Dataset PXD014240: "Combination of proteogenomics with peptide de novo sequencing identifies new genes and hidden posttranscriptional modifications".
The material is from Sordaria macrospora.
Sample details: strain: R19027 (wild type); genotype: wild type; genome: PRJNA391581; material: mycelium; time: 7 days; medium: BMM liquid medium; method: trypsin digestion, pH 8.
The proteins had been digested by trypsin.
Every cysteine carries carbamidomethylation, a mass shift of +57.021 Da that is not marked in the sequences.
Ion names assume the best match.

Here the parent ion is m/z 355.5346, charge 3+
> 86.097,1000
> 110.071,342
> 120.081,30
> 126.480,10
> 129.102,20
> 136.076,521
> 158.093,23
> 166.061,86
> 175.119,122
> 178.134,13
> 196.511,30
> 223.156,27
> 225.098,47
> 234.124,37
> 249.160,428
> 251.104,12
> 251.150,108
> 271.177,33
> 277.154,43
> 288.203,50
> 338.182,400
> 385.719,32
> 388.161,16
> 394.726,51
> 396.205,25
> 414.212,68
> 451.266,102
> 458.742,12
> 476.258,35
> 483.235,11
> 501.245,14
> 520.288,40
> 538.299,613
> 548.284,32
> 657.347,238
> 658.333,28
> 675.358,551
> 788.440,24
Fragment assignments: 175.119 [y1]; 288.203 [y2]; 451.266 [y3]; 538.299 [y4]; 675.358 [y5]; 338.182 [y5^2]; 788.440 [y6]; 394.726 [y6^2]; 476.258 [y7^2]; 277.154 [b2]; 158.093 [y1-17]; 271.177 [y2-17]; 520.288 [y4-18]; 657.347 [y5-18]; 658.333 [y5-17]; 385.719 [y6-18^2]; 249.160 [a2]; 223.156 [int. IH-28]; 225.098 [int. HS]; 251.104 [int. SY]; 251.150 [int. IH]; 388.161 [int. HSY]; 414.212 [int. YIH]; 501.245 [int. YIHS]; 86.097 [imm(L/I)]; 110.071 [imm(H)]; 136.076 [imm(Y)]
Peptide: LYIHSYIR
Assignment confidence: 0.99
Molecular formula: C51H77N13O12 | Precursor error: +0.5 ppm | Share of listed intensity explained: 94% | Cleavages seen: 7 of 7 | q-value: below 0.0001 | Protein: Thiaminase-2/PQQC domain-containing protein (SMACR_01058, A0A8S8ZRV8) | Organism: Sordaria macrospora